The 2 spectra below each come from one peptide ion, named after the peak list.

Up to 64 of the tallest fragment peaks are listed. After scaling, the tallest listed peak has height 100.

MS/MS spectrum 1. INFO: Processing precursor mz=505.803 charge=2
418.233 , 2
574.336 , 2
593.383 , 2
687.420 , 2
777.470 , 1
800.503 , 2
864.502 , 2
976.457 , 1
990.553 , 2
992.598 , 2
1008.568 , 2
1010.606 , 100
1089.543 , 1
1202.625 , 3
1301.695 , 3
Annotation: 418.233 y4, 574.336 y5 +R, 687.420 y6 +L, 800.503 y7 +L, 593.383 b5, 777.470 b7 +PS, 864.502 b8 +S, 1010.606 precursor
Call: [-17.0265]-QVLLRPSSK 90%
PTMs: cyclisation to pyroglutamate on the N-terminus

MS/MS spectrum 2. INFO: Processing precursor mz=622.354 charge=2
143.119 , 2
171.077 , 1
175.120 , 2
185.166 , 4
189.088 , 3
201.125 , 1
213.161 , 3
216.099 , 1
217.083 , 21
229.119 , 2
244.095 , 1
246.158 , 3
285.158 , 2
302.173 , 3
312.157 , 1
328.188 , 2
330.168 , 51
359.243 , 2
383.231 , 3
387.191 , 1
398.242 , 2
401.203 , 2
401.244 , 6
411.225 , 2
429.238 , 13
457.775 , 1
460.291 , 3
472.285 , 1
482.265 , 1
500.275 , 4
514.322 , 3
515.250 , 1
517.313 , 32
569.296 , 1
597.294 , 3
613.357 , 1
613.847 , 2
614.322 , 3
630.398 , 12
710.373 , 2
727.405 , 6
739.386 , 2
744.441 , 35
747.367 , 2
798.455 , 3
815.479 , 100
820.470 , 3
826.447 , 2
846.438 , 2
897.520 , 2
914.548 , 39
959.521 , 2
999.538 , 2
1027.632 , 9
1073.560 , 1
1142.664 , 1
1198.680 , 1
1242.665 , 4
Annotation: 175.120 y1 +R, 246.158 y2 +A, 359.243 y3 +I, 460.291 y4 +T, 517.313 y5 +G, 630.398 y6 +L, 744.441 y7 +N, 815.479 y8 +A, 914.548 y9 +V, 457.775 y9++, 1027.632 y10 +L, 514.322 y10++, 1142.664 y11 +D, 217.083 b2 +TD, 330.168 b3 +L, 429.238 b4 +V, 500.275 b5 +A, 614.322 b6 +N, 727.405 b7 +L, 798.455 y8-NH3, 897.520 y9-NH3, 312.157 b3-H2O, 411.225 b4-H2O, 482.265 b5-H2O, 597.294 b6-NH3, 710.373 b7-NH3, 189.088 a2, 302.173 a3, 401.244 a4, 613.357 precursor-H2O++, 613.847 precursor-NH3++, 185.166 internal LV-CO, 201.125 internal DL-CO, 213.161 internal LV, 229.119 internal DL, 285.158 internal VAN, 328.188 internal DLV, 398.242 internal LVAN
Call: TDLVANLGTIAR 99%
PTMs: none

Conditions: Sample species: Diplonema papillatum. The protease here was trypsin. Run on LTQ Orbitrap Elite. Where isotope peaks gave a fragment's charge, it was converted to its singly charged m/z.